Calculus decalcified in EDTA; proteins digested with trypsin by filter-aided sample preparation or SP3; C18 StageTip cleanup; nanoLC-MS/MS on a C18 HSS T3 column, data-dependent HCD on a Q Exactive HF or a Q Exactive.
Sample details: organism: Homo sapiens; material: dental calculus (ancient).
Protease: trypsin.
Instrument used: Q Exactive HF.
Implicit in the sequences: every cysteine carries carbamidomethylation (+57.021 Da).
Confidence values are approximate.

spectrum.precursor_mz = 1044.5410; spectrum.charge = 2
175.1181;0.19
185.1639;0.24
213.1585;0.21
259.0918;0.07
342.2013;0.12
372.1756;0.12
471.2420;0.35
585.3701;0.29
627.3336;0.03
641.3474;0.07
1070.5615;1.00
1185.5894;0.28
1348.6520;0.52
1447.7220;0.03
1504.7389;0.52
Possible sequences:
- VIEEIGVYDPMQEPSLIR (0.99)
Theoretical neutral mass: 2087.0609 Da
Precursor error: +3.1 ppm
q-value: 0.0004
Stretches of unproven order: V1-I2, P10-E13, P14-I17
Matched peaks: 175.12 is y1; 185.16 is a2; 213.16 is b2; 259.09 is EE internal; 342.20 is b3; 372.18 is IEE internal; 471.24 is b4; 585.37 is y5; 641.35 is b6; 1070.56 is y9; 1185.59 is y10; 1348.65 is y11; 1447.72 is y12; 1504.74 is y13